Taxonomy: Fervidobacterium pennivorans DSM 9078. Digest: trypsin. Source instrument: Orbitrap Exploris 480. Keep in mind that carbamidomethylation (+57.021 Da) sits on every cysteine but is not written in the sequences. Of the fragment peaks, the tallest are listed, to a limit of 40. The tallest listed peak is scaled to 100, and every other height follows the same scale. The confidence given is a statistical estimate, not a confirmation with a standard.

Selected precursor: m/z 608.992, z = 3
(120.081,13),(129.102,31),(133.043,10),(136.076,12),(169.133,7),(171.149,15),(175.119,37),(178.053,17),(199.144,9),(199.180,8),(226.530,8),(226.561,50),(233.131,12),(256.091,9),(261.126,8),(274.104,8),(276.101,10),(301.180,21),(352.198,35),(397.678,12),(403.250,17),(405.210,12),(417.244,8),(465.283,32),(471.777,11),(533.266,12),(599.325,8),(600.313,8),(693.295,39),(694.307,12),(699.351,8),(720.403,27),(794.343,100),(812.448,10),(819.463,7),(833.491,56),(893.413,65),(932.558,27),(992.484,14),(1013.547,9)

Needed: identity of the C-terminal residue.
Arginine (R)

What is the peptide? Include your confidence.
ITHLPTGIVVTCQTER
Assignment confidence: 99%

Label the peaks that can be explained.
133.043 (immonium C(cam)); 171.149 (int. VV-CO); 175.119 (y(1)); 199.144 (int. VV); 352.198 (b(3)); 397.678 (y(6)++); 405.210 (y(3)); 417.244 (b(8)++); 465.283 (b(4)); 533.266 (y(4)); 693.295 (y(5)); 720.403 (b(7)); 794.343 (y(6)); 833.491 (b(8)); 893.413 (y(7)); 932.558 (b(9)); 992.484 (y(8))

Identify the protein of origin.
Peptide chain release factor 2 (prfB, H9UEY9), residues 260 to 275.